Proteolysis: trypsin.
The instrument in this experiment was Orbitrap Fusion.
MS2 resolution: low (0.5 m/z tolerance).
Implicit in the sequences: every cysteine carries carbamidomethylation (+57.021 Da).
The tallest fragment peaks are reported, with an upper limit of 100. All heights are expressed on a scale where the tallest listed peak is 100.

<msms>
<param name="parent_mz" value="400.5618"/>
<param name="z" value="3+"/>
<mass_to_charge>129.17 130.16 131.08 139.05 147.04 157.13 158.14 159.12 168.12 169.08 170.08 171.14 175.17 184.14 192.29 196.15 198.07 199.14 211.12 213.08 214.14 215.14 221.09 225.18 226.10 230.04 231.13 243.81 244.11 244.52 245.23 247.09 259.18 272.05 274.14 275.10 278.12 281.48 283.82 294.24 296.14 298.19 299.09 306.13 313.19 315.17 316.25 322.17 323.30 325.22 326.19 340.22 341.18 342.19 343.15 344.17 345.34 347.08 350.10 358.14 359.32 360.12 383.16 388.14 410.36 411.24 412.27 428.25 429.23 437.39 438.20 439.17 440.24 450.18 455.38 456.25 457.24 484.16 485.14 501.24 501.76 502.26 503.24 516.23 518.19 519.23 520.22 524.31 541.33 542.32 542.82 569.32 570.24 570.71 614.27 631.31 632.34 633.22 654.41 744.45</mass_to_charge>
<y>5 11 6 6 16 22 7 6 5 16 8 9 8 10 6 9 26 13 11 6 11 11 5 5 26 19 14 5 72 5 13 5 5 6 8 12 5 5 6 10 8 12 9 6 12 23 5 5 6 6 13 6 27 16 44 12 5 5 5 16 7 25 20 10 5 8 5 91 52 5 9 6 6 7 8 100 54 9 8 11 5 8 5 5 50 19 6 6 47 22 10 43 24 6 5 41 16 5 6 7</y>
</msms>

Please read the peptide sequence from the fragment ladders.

Charge 3+ and m/z 400.5618 put the neutral mass of the precursor at 1198.664 Da.

y ions, from the C-terminus, starting at water plus a proton (19.018):
y1 147.04: +128.02 = K/Q
y2 244.11: +97.07 = P
y3 358.14: +114.03 = N
y4 518.19: +160.05 = C(+57.02)
y5 631.31: +113.12 = L/I
y6 744.45: +113.14 = L/I
Step from the last y ion to MH+: 455.22 = a gap, not read here

b ladder as read from the N-terminus, with a proton (1.007) as the base:
b2 343.15: +342.14 = a gap that may be R + W (this step gives no order)
b3 456.25: +113.10 = L/I
b4 569.32: +113.07 = L/I

Reading, N- to C-terminus: <gap 342.14>LLLCNP(K/Q) (unresolved stretches are given as masses). I and L are not distinguished.

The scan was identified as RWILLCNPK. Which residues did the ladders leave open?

342.14: RW, 342.180 by calculation
Whole peptide: calculated 1198.664 Da, measured 1198.664.

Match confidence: 99%
Fragment matches: 147.04 is y1, 226.10 is y2-H2O, 244.11 is y2, 315.17 is a2, 341.18 is y3-NH3, 343.15 is b2, 358.14 is y3, 428.25 is a3, 438.20 is b3-H2O, 456.25 is b3, 518.19 is y4, 519.23 is y4 13C, 569.32 is b4, 631.31 is y5, 632.34 is y5 13C, 744.45 is y6